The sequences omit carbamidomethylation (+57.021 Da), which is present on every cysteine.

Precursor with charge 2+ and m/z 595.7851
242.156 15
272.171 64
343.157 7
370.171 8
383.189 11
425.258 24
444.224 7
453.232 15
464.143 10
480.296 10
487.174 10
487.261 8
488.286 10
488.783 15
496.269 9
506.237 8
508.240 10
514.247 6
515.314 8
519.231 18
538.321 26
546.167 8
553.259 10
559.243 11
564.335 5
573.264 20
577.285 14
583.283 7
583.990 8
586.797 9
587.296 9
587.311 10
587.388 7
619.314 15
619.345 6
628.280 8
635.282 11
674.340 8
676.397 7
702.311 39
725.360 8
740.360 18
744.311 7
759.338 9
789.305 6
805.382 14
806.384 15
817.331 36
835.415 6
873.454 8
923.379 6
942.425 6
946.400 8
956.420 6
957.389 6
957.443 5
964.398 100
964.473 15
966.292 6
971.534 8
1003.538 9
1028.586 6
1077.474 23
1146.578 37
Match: ILFDEEGDPR, 0.99
PTMs: none; Molecular formula: C52H79N13O19; Calculated monoisotopic mass: 1189.5615 Da; Precursor mass error: -4.9 ppm; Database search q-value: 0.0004; Order not shown by the fragments: G7-D8, P9-R10
Peaks accounted for: 272.17 y2 | 444.22 y4 | 573.26 y5 | 702.31 y6 | 817.33 y7 | 964.40 y8 | 1077.47 y9 | 370.17 y3-17 | 946.40 y8-18

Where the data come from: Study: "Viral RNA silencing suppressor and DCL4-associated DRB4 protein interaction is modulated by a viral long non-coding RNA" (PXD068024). The material is from Nicotiana benthamiana. Sample details: material: leaf; treatment: TurboID-EYFP-p14 (bait); extract: streptavidin enrichment of biotinylated proteins; dose: 200 µM biotin; time: 40 h post-infiltration plus 6 h biotin; method: timsTOF Pro 2, DDA. Digest: trypsin.